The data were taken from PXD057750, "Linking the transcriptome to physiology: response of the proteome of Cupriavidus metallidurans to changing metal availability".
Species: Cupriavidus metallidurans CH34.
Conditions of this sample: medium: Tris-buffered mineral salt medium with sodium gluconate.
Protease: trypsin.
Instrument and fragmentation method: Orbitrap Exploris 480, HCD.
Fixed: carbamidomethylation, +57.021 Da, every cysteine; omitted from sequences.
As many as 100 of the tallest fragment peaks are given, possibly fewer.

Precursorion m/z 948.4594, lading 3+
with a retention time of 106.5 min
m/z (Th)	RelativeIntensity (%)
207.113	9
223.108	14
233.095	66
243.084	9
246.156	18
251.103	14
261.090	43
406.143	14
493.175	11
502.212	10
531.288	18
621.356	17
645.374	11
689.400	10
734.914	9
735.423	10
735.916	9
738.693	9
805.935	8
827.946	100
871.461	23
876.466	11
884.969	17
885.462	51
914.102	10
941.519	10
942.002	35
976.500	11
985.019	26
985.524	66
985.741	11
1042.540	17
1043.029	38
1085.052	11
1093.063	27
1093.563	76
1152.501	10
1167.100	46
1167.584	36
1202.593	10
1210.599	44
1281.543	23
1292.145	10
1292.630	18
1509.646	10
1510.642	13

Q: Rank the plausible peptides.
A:
1. EMYSFTDSLN(deam)GENLTLRPEGTAAAVR 0.95

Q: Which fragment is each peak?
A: 223.11 = internal YS-CO, 233.10 = a2+, 243.08 = b2-H2O+, 251.10 = internal YS, 261.09 = b2+, 406.14 = b3-H2O+, 493.18 = b4-H2O+, 621.36 = y12++, 645.37 = y7+, 734.91 = y14++, 827.95 = y16++, 871.46 = y9+, 876.47 = y17-H2O++, 885.46 = y17++, 942.00 = y18++, 976.50 = y19-H2O++, 985.52 = y19++, 1043.03 = y20++, 1085.05 = y21-NH3++, 1093.56 = y21++, 1167.10 = y22++, 1210.60 = y23++, 1292.15 = y24++

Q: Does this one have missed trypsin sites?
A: No.